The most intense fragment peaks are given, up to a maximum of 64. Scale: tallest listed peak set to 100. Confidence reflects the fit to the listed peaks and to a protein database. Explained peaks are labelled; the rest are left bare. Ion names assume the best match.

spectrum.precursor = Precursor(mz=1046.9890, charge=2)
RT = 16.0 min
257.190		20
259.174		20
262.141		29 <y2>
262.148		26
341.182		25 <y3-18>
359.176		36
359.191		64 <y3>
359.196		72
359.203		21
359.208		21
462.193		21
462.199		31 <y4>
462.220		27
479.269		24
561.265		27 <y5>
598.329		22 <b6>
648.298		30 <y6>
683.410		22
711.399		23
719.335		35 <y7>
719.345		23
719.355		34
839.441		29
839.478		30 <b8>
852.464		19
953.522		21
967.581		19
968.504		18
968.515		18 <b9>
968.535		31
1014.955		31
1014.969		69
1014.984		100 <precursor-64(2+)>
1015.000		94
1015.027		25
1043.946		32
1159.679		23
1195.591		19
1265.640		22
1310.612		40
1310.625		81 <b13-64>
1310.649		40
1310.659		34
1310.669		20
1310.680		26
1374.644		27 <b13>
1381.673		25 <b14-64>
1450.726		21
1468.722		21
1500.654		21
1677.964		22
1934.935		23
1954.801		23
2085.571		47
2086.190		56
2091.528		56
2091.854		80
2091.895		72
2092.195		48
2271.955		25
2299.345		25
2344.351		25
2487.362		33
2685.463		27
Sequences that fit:
1) SPSRGLIQEM(ox)SGDASVCPDK: 90%
PTMs: oxidation on M10; Chemical formula: C84H141N25O33S2; Monoisotopic mass: 2091.9565 Da; Precursor error: +3.3 ppm; Explained intensity: 25%; Bonds covered: 9 of 19; Neutral mass: 2091.963 Da; Order taken from the database: S1-L6, I7-Q8, M10-D13, D19-K20

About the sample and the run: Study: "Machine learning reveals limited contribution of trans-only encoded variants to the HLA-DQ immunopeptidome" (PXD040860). Organism: Homo sapiens. Sample details: run type: fraction series; strain: IHW09043; material: HLA-homozygous B lymphoblastoid cells; medium: RPMI with 15% fetal bovine serum and sodium pyruvate; extract: HLA-DQ-bound peptides (SPVL3 antibody affinity eluate); fraction: RP-HPLC fraction 21. Peptides analyzed as is, no protease digest. Recorded on TripleTOF 5600.